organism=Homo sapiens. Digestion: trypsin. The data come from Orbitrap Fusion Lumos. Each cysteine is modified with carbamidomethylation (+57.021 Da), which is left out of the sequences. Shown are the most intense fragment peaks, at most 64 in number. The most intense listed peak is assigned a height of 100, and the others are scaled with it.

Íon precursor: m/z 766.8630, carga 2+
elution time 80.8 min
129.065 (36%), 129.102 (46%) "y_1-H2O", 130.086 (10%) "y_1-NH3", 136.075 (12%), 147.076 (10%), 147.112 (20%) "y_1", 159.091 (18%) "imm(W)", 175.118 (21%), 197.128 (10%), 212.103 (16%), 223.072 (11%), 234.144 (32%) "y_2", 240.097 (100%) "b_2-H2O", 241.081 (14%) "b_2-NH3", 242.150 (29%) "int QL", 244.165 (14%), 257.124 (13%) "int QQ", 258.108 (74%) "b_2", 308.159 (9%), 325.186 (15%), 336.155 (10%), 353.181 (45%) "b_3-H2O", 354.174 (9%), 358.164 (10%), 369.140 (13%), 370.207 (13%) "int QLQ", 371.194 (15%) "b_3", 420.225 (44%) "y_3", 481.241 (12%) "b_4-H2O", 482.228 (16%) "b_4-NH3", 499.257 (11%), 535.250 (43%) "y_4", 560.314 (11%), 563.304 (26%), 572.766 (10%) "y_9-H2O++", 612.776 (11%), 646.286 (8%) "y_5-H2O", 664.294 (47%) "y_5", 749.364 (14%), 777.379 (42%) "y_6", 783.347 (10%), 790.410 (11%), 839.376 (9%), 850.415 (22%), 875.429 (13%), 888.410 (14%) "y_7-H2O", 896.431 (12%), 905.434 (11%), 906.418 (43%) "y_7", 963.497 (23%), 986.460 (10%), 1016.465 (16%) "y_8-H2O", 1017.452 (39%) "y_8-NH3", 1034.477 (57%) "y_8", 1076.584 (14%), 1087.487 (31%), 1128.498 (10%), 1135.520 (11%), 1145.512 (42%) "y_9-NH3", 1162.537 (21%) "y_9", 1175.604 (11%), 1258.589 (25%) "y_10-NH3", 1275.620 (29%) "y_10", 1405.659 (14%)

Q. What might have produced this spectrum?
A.
- EQLQQEIEDWSK [99%]

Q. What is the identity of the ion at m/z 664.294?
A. m/z 664.294 represents y_5, namely the last 5 residues (EDWSK), charge 1+.